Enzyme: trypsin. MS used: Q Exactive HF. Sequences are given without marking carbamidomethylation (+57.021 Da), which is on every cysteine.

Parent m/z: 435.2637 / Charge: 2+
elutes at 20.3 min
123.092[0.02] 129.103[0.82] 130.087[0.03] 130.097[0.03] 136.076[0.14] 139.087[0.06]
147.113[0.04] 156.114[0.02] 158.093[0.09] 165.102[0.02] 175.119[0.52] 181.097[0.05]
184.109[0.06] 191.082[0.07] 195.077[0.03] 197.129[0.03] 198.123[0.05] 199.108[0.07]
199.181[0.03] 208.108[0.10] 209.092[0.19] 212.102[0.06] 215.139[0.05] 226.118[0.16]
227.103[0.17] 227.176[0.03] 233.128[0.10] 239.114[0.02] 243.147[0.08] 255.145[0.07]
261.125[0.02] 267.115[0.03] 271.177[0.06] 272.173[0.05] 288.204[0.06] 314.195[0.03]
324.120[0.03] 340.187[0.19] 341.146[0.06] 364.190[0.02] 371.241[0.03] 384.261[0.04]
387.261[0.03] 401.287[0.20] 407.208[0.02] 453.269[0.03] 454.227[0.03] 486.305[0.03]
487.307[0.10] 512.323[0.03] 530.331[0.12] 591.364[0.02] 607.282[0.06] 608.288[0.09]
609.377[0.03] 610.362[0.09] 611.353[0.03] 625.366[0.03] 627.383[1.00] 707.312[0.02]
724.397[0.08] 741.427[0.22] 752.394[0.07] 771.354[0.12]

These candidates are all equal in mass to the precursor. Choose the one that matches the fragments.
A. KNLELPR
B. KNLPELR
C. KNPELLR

KNPELLR, choice C. Matched b and y ions: 6 for A, 6 for B and 8 for C.

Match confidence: high
Ion assignments: y1-NH3 158.09, y1 175.12, int(NP-CO) 184.11, int(PE-CO) 199.11, int(LL-CO) 199.18, int(PE-H2O) 209.09, int(NP) 212.10, b2-NH3 226.12, int(PE) 227.10, int(LL) 227.18, b2 243.15, y2-NH3 271.18, y2 288.20, y5^2+ 314.20, int(PEL) 340.19, int(NPE) 341.15, y3-NH3 384.26, y3 401.29, int(PELL) 453.27, int(NPEL) 454.23, y4-H2O 512.32, y4 530.33, y5-H2O 609.38, y5-NH3 610.36, y5 627.38, y6-NH3 724.40, y6 741.43